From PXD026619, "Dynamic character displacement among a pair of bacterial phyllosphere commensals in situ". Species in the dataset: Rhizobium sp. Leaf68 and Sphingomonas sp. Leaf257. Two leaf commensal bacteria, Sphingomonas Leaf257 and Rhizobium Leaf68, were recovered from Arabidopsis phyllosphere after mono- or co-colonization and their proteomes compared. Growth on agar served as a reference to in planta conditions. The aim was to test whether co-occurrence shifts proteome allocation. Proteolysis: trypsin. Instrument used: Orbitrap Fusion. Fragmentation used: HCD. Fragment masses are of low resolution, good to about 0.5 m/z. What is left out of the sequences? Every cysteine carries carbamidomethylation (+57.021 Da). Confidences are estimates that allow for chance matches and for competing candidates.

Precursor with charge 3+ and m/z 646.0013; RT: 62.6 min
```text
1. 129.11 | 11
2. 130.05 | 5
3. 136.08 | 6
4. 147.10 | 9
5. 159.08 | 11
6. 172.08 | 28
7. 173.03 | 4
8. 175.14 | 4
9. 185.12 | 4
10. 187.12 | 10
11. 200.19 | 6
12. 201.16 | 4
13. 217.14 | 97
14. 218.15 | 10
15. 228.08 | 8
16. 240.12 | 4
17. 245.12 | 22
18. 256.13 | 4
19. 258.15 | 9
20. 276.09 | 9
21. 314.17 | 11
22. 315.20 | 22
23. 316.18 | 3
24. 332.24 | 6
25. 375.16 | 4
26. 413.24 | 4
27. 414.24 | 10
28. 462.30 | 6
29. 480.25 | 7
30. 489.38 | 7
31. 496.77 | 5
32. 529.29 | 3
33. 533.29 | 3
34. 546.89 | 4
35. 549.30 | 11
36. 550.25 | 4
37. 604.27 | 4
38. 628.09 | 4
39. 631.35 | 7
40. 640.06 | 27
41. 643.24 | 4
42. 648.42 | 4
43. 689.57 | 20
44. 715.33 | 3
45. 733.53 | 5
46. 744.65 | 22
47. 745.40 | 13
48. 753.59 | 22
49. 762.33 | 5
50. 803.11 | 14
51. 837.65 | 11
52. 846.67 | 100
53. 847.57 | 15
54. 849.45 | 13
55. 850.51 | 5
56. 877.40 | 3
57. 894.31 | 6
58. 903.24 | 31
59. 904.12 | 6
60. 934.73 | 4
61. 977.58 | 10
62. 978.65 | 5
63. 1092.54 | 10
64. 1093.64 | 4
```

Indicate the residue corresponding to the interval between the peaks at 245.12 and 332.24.
Spacing 87.12 -> serine (S), residue mass 87.03.

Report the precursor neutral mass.
1934.982 Da, i.e. (m/z − 1.00728) × 3.

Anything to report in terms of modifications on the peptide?
No.

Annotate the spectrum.
147.10 y1 | 276.09 y2 | 375.16 y3 | 462.30 y4 | 549.30 y5 | 648.42 y6 | 762.33 y7 | 849.45 y8 | 977.58 y9 | 489.38 y9++ | 1092.54 y10 | 546.89 y10++ | 689.57 y12++ | 753.59 y13++ | 803.11 y14++ | 846.67 y15++ | 903.24 y16++ | 245.12 b2 | 332.24 b3 | 129.11 y1-H2O | 258.15 y2-H2O | 745.40 y7-NH3 | 837.65 y15-H2O++ | 314.17 b3-H2O | 413.24 b4-H2O | 217.14 a2 | 159.08 imm. W | 550.25 y5 isotope | 850.51 y8 isotope | 978.65 y9 isotope | 1093.64 y10 isotope

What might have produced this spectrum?
MLSVQVWDKSNVSSVEK
Certainty: firm
Competing matches: none

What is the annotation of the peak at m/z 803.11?
The m/z 803.11 peak is y14++, meaning the last 14 residues (VQVWDKSNVSSVEK), charge 2+.